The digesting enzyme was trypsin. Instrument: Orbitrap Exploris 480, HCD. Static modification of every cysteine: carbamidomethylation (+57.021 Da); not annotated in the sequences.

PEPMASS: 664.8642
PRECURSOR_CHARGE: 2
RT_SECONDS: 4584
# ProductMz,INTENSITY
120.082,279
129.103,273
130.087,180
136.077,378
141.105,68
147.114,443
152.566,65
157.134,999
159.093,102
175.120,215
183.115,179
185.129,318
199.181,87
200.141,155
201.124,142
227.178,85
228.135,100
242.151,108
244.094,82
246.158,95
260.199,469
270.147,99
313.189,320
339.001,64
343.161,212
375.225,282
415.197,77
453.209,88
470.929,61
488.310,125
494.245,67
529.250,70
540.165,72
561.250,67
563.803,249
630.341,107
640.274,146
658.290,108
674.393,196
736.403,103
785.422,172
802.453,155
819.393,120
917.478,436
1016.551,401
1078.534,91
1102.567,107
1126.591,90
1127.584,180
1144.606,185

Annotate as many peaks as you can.
147.11 = y1 +K, 260.20 = y2 +I, 375.23 = y3 +D, 488.31 = y4 +I, 674.39 = y5 +W, 802.45 = y6 +Q, 917.48 = y7 +D, 1016.55 = y8 +V, 1144.61 = y9 +Q, 185.13 = b2 +AI, 313.19 = b3 +Q, 129.10 = y1-H2O, 130.09 = y1-NH3, 785.42 = y6-NH3, 1126.59 = y9-H2O, 1127.58 = y9-NH3, 563.80 = y9-H2O++, 157.13 = a2, 200.14 = QV-CO internal, 228.14 = QV internal, 242.15 = IQ internal, 244.09 = DQ internal, 343.16 = QVD internal, 415.20 = WID internal, 159.09 = W immonium

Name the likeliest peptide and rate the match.
AIQVDQWIDIK
Certainty: 99%
Runners-up: none found

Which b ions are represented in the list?
b2 and b3.

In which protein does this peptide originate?
RPW8-like protein 4 (HR4, Q9SCS6), residues 164 to 174; the same sequence is also encoded elsewhere (other genes: 2).